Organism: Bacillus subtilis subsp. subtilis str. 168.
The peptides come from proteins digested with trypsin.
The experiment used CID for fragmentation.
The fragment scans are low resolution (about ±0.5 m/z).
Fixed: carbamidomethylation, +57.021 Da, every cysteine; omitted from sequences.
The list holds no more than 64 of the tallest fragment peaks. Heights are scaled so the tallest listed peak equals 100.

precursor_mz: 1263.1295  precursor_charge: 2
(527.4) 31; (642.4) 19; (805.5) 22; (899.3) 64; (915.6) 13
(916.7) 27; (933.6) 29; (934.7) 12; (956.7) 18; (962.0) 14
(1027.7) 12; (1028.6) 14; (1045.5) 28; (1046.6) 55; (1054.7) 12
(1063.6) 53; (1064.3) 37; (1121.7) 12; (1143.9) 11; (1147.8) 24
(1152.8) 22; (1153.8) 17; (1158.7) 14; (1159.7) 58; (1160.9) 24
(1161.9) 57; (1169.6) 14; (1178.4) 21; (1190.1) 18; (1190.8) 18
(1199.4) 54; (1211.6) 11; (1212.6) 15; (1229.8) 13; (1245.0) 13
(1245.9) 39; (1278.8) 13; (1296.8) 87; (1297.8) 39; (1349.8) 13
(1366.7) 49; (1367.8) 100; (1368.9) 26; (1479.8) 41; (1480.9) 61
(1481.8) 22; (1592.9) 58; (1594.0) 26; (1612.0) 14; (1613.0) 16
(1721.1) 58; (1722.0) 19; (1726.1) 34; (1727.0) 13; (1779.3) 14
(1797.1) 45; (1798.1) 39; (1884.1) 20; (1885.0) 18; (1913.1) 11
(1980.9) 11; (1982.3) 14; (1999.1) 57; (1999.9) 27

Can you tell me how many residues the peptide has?
The peptide is 23 residues long.

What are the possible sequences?
AVNDLTDANMLAHLLQYDSVHGK [almost certain, 99%]

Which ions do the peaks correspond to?
527.4 y5, 642.4 y6, 805.5 y7, 899.3 y16++, 915.6 y8-H2O, 933.6 y8, 934.7 y8 13C, 956.7 y17++, 1027.7 b10-H2O, 1028.6 b10-NH3 or y9-H2O, 1045.5 b10, 1046.6 y9, 1054.7 y19-H2O++, 1063.6 y19++, 1158.7 b11, 1159.7 y10, 1160.9 y10 13C, 1161.9 b21++, 1178.4 y21++, 1212.6 b12-NH3, 1229.8 b12, 1278.8 y11-H2O, 1296.8 y11, 1297.8 y11 13C, 1349.8 y12-H2O or b13-NH3, 1366.7 b13, 1367.8 y12, 1368.9 y12 13C, 1479.8 b14, 1480.9 y13, 1481.8 y13 13C, 1592.9 b15, 1612.0 y14, 1613.0 y14 13C, 1721.1 b16, 1722.0 b16 13C, 1726.1 y15, 1727.0 y15 13C, 1797.1 y16, 1798.1 y16 13C, 1884.1 b17, 1885.0 b17 13C, 1999.1 b18, 1999.9 b18 13C

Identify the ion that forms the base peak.
The identity of the m/z 1367.8 peak is y12: the last 12 residues (AHLLQYDSVHGK), charge 1+.

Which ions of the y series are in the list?
y5, y6, y7, y8, y9, y10, y11, y12, y13, y14, y15, y16, y17, y19 and y21.